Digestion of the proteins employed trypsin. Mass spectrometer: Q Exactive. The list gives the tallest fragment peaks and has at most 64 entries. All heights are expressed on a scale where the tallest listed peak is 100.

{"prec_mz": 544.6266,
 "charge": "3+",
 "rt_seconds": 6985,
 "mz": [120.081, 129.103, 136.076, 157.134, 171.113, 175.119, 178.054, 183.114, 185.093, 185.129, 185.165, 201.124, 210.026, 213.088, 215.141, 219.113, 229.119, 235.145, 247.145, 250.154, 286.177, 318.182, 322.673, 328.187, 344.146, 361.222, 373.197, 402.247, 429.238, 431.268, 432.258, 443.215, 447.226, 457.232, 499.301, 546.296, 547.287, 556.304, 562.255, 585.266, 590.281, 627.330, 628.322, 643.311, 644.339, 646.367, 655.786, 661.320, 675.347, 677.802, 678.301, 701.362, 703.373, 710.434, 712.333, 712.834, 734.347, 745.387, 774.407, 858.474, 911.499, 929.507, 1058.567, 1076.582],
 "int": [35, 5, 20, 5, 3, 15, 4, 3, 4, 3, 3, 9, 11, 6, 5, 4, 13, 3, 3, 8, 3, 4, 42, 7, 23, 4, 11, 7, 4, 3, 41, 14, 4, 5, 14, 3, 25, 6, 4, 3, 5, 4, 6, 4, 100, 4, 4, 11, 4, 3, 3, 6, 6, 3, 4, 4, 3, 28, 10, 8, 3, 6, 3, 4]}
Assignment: IDDLVFAITPDASVR (99%)
PTMs: none
Calculated mass: 1630.8566 Da
Precursor error: +0.8 ppm
Matched intensity: 74%
Cleavages seen: 12 of 14
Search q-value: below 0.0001
Neutral mass: 1630.858 Da
Residues the ladder does not order: I1-D2, S13-V14
Assigned peaks: 644.34 [y6] | 322.67 [y6 2+] | 432.26 [y4] | 120.08 [immonium F] | 745.39 [y7] | 547.29 [y5] | 344.15 [b3] | 175.12 [y1] | 443.22 [internal-DDLV] | 229.12 [b2] | 373.20 [y7 2+] | 774.41 [b7] | 201.12 [a2] | 858.47 [y8] | 328.19 [internal-DLV] | 703.37 [b6] | 213.09 [internal-PD] | 556.30 [b5] | 929.51 [y9] | 157.13 [internal-AI-CO] | 215.14 [internal-IT] | 457.23 [b4] | 185.09 [internal-PD-CO] | 429.24 [a4] | 219.11 [internal-FA] | 361.22 [y3] | 1076.58 [y10] | 318.18 [internal-VFA] | 911.50 [y9-H2O] | 286.18 [internal-AIT] | 431.27 [internal-LVFA] | 1058.57 [y10-H2O] | 247.15 [internal-VF] | 185.13 [internal-AI]